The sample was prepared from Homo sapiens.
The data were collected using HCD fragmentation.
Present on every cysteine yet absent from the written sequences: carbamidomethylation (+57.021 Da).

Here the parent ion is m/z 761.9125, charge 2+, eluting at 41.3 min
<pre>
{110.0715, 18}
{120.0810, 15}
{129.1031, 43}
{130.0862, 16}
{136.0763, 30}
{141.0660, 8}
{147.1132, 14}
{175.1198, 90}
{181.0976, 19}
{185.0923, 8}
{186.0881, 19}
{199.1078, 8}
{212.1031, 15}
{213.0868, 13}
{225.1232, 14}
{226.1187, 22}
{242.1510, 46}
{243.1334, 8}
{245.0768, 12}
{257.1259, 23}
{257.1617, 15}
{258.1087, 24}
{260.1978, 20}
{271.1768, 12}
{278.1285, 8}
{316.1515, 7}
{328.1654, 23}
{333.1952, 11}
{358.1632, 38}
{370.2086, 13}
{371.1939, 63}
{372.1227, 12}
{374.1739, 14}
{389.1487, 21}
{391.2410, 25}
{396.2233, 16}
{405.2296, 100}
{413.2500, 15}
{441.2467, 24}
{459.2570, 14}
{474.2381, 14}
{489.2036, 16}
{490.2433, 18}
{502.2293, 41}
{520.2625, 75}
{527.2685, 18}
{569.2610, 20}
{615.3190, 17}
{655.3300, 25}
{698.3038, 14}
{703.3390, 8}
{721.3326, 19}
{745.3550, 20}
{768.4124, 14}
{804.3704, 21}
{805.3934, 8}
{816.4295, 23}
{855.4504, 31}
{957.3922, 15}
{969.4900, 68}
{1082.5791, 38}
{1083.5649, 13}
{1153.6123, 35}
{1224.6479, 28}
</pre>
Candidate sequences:
* GGAIAAINSIQHNTR | very high, 99%
Mods: none; Formula: C63H107N23O21; Bond coverage: 10 of 14; From protein: Glycosyltransferase 8 domain-containing protein 1 (GLT8D1, Q68CQ7)
Explained peaks: 175.12 -> y1; 969.49 -> y8; 242.15 -> internal GAI; 1082.58 -> y9; 1153.61 -> y10; 855.45 -> y7; 1224.65 -> y11; 655.33 -> y5; 441.25 -> b6; 186.09 -> b3; 527.27 -> y4; 110.07 -> imm. H; 615.32 -> b13-H2O^2; 413.25 -> a6; 768.41 -> y6; 370.21 -> b5